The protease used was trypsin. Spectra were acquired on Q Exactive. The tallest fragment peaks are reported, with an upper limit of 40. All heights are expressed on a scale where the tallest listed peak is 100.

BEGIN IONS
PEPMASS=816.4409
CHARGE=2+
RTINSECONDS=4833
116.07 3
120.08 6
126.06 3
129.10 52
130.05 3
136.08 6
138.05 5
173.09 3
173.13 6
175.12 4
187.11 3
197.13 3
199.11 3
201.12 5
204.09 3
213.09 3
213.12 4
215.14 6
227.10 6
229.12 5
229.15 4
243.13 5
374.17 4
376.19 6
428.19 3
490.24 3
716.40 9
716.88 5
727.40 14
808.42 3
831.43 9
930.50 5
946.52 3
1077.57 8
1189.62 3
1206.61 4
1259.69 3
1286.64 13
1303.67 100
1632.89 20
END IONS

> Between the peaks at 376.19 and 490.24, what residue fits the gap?
The interval measures 114.05 and matches asparagine (N), residue mass 114.04.

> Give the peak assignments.
376.19 y3, 490.24 y4, 831.43 y7, 930.50 y8, 1077.57 y9, 1206.61 y10, 1303.67 y11, 201.12 b2, 1286.64 y11-NH3, 173.13 a2, 199.11 int(PE-CO), 227.10 int(PE), 229.12 int(DI), 374.17 int(PEF), 120.08 immonium F

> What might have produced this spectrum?
  SLKPEFVDIINSRN (prob. 99%)

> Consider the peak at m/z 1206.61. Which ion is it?
Assignment for m/z 1206.61: y10, i.e. the last 10 residues (EFVDIINSRN), charge 1+.